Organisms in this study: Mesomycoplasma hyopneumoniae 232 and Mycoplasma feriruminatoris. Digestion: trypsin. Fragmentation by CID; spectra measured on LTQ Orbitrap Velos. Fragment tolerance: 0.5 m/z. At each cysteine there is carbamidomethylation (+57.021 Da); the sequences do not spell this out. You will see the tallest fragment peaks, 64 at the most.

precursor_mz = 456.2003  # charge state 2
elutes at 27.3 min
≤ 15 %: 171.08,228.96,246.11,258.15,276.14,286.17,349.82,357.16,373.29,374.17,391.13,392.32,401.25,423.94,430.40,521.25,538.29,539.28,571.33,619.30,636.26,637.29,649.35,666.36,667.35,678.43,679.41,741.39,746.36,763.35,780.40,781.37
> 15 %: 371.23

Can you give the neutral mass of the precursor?
910.386 Da [(m/z − 1.00728) × 2].

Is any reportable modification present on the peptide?
None.

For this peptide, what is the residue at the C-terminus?
K (lysine).

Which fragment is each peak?
276.14 is y2 +EK, 391.13 is y3 +D, 538.29 is y4 +F, 666.36 is y5 +Q, 780.40 is y6 +N, 246.11 is b2 +MN, 636.26 is b5 +QFD, 258.15 is y2-18, 763.35 is y6-17, 357.16 is b3-17, 619.30 is b5-17, 392.32 is y3 isotope, 539.28 is y4 isotope, 637.29 is b5 isotope, 667.35 is y5 isotope, 781.37 is y6 isotope

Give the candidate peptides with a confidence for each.
MNQFDEK (firm, 99%)

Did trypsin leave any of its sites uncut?
Zero.